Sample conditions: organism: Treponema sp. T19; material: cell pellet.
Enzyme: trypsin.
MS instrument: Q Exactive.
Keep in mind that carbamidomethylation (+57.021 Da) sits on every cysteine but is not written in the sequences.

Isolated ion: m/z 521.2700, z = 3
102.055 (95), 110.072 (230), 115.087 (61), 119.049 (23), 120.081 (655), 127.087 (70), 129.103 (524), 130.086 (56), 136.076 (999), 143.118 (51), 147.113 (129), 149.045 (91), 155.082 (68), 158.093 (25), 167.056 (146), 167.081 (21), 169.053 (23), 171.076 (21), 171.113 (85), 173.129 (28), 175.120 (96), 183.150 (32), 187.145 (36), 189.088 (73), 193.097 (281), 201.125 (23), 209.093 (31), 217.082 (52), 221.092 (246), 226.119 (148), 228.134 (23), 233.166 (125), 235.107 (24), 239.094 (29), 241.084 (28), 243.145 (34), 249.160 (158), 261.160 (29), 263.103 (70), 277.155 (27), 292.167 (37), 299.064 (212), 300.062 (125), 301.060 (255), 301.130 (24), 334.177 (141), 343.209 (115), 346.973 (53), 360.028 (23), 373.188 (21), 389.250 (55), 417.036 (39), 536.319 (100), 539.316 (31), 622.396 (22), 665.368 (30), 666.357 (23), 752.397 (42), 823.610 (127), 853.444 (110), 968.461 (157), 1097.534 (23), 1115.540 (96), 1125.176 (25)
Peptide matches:
- IGYLFDTSEFNKK - 0.99
Mods: none | Molecular formula: C73H108N16O22 | Mass error: +3.7 ppm | Cleavages seen: 9 of 12 | Source protein: Polysaccharide deacetylase (TPHV1_420004, A0A0B7GW43) | Location: 156-168 | Precursor neutral mass: 1560.788 Da
Assigned peaks:
Imm-E: 102.06
Imm-F: 120.08
y1-18: 129.10
y1-17: 130.09
Imm-Y: 136.08
a2: 143.12
y1: 147.11
b2: 171.11
b3: 334.18
y3: 389.25
y4: 536.32
y5: 665.37
y6: 752.40
y7: 853.44
y9-18: 1097.53
y9: 1115.54